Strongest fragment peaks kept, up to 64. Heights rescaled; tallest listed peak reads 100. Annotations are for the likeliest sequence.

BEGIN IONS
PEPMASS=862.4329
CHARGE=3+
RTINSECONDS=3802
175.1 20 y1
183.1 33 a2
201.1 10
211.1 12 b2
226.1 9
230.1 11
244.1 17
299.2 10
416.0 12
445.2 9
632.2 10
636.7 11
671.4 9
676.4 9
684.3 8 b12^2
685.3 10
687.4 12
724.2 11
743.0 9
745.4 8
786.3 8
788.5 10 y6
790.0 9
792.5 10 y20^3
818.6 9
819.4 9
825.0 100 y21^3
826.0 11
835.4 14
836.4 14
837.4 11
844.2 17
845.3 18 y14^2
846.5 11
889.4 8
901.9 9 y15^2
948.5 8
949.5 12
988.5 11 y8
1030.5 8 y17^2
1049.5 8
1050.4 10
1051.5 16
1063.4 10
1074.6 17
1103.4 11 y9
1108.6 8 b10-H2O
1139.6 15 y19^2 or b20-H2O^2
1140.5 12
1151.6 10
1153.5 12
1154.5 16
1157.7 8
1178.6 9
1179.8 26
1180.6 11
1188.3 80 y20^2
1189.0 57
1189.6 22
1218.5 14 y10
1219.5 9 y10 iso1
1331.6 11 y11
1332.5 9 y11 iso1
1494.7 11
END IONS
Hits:
* LPPMSEELNDKIDDLSQEIKDR [0.99]
Modifications: none
Elemental formula: C109H181N29O41S
Calculated mass: 2584.2690 Da
Species: Homo sapiens
Stretches of unproven order: P3-S5, N9-K11, L15-S16, Q17-D21

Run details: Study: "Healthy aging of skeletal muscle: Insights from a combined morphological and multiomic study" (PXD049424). The specimen is from Homo sapiens. Experimental condition: material: skeletal muscle biopsy; clinical group: healthy (no neuromuscular disorder); extract: whole tissue protein lysate, tryptic digest. Protease used: trypsin. Which instrument and fragmentation? Orbitrap Fusion Lumos and HCD. Fragment m/z values are accurate only to about 0.5.